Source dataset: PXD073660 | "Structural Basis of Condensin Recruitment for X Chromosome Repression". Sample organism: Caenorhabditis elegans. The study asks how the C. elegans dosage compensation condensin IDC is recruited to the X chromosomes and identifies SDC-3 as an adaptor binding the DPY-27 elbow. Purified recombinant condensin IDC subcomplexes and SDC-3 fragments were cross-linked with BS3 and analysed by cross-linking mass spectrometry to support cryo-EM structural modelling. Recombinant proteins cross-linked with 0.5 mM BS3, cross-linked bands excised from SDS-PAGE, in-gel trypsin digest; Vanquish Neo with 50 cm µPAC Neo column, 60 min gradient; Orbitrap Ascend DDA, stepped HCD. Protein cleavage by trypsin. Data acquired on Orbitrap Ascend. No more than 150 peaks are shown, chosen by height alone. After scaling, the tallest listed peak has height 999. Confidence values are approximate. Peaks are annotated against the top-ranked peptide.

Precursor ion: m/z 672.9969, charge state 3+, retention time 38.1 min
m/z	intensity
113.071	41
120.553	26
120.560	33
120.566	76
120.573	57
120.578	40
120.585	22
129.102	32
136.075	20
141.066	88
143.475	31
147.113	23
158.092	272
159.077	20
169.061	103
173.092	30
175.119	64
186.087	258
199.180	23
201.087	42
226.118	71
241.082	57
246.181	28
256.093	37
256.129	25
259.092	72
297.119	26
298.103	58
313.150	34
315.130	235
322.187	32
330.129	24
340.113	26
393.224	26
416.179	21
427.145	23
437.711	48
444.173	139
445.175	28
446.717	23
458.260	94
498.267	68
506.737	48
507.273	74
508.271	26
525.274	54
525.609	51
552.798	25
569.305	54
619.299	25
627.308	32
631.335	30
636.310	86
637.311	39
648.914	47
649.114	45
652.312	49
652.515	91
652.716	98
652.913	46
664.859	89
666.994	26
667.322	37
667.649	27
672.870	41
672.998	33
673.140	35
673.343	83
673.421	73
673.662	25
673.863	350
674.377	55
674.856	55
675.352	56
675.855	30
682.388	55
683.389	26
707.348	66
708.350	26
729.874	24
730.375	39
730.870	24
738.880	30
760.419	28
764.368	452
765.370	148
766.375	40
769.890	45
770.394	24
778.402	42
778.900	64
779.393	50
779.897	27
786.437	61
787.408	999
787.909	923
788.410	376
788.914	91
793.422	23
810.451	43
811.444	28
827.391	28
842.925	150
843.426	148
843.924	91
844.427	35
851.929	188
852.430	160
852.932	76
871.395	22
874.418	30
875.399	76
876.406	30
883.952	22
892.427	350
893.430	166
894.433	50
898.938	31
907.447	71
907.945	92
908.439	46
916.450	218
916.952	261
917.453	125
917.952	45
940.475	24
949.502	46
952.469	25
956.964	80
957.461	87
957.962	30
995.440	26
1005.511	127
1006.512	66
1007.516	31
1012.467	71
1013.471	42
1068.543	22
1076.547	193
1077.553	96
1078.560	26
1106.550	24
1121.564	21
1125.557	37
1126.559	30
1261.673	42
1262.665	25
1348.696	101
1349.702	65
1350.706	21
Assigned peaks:
787.408 y14²⁺
787.909 y14²⁺ iso1
764.368 y7
788.410 y14²⁺ iso2
892.427 y8
158.092 a2
916.952 y16²⁺ iso1
186.087 b2
315.130 b3
916.450 y16²⁺
1076.547 y10
851.929 y15²⁺
893.430 y8 iso1
852.430 y15²⁺ iso1
842.925 y15-H2O²⁺
765.370 y7 iso1
843.426 y15-H2O²⁺ iso1
444.173 b4
1005.511 y9
917.453 y16²⁺ iso2
169.061 b2-NH3
1348.696 y12
1077.553 y10 iso1
907.945 y16-NH3²⁺
788.914 y14²⁺ iso3
843.924 y15-H2O²⁺ iso2
636.310 y5
852.932 y15²⁺ iso2
875.399 y8-NH3
259.092 internal-EE
226.118 internal-PQ
1012.467 b9
907.447 y16-H2O²⁺
498.267 internal-PQSK[Carbamidomethyl]
1006.512 y9 iso1
707.348 y6
1349.702 y12 iso1
175.119 y1
778.900 y14-NH3²⁺
298.103 b3-NH3
241.082 internal-EE-H2O
675.352 y12²⁺ iso1
674.856 y12²⁺
682.388 internal-PQSK[Carbamidomethyl]AI
569.305 internal-PQSK[Carbamidomethyl]A
894.433 y8 iso2
506.737 b9²⁺
437.711 y8-H2O²⁺
908.439 y16-NH3²⁺ iso1
917.952 y16²⁺ iso3
778.402 y14-H2O²⁺
1261.673 y11
1013.471 b9 iso1
201.087 internal-AE
766.375 y7 iso2
637.311 y5 iso1
730.375 y13-NH3²⁺
1125.557 b10
667.322 prec-NH3³⁺
844.427 y15-H2O²⁺ iso3
313.150 internal-PQS
672.998 prec³⁺
322.187 y2
627.308 b11²⁺
1007.516 y9 iso2
173.092 internal-AE-CO
874.418 y8-H2O
675.855 y12²⁺ iso2
631.335 y11²⁺
876.406 y8-NH3 iso1
738.880 y13²⁺
1126.559 b10 iso1
445.175 b4 iso1
297.119 b3-H2O
393.224 y3
708.350 y6 iso1
995.440 b9-NH3
666.994 prec-H2O³⁺
1078.560 y10 iso2
683.389 internal-PQSK[Carbamidomethyl]AI iso1
330.129 internal-AEE
729.874 y13-H2O²⁺
730.870 y13-NH3²⁺ iso1
427.145 b4-NH3
446.717 y8²⁺
416.179 a4
1350.706 y12 iso2
Peptide candidates:
#1 NAEEPQSK[Carbamidomethyl]AIQGAENAFR (prob. 90%)
Modified residues: carbamidomethylation on K8
Formula: C84H133N27O31
Calculated monoisotopic mass: 2015.9661 Da
Precursor mass error: +1.4 ppm
Intensity explained: 75%
Cleavages seen: 15 of 17
Species: Caenorhabditis elegans
Measured neutral mass: 2015.969 Da